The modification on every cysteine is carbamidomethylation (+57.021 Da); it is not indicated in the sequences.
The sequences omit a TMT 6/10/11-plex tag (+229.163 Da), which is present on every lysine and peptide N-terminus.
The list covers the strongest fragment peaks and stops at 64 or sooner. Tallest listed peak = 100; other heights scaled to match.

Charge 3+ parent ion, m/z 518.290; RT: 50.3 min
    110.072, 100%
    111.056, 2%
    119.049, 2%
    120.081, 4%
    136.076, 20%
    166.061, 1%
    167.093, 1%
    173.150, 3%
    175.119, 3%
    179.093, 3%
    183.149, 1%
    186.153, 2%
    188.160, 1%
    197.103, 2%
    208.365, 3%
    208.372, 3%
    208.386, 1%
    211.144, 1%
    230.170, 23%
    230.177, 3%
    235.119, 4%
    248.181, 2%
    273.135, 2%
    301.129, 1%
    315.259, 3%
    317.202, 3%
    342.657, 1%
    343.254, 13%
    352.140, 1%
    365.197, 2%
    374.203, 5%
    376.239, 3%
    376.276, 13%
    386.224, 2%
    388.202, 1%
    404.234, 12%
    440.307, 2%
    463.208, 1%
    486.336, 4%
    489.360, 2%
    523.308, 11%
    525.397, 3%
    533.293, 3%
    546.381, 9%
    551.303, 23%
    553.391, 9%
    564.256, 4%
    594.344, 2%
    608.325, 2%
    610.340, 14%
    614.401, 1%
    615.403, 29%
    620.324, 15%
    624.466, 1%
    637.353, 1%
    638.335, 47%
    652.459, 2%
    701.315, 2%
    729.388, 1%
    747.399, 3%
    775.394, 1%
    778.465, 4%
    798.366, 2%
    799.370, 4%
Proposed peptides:
- SSFSHYS[Dehydrated]GLK [90%]
Matched intensity: 77%
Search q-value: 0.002
Measured neutral mass: 1551.848 Da
Residues the ladder does not order: none
Peak labels: 110.072 is H immonium, 120.081 is F immonium, 136.076 is Y immonium, 230.170 is cleaved tag, 273.135 is internal HY-CO, 301.129 is internal HY, 317.202 is b1, 376.239 is a2, 376.276 is y1, 386.224 is b2-H2O, 388.202 is b5 2+, 404.234 is b2, 489.360 is y2, 523.308 is a3, 533.293 is b3-H2O, 546.381 is y3, 551.303 is b3, 610.340 is a4, 615.403 is y4, 620.324 is b4-H2O, 638.335 is b4, 747.399 is a5, 775.394 is b5, 778.465 is y5

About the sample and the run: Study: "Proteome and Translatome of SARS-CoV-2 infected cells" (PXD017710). The sample derives from Homo sapiens. Methanol/chloroform precipitation, urea lysis, LysC/trypsin digestion, C18 SepPak desalting, TMT labelling, pooling, high-pH reversed-phase fractionation (8 fractions); Q Exactive HF. Recorded for this sample: run type: fraction series; material: cells; fraction: 8. The digestion used trypsin. Note that the data were acquired on Q Exactive HF with HCD fragmentation.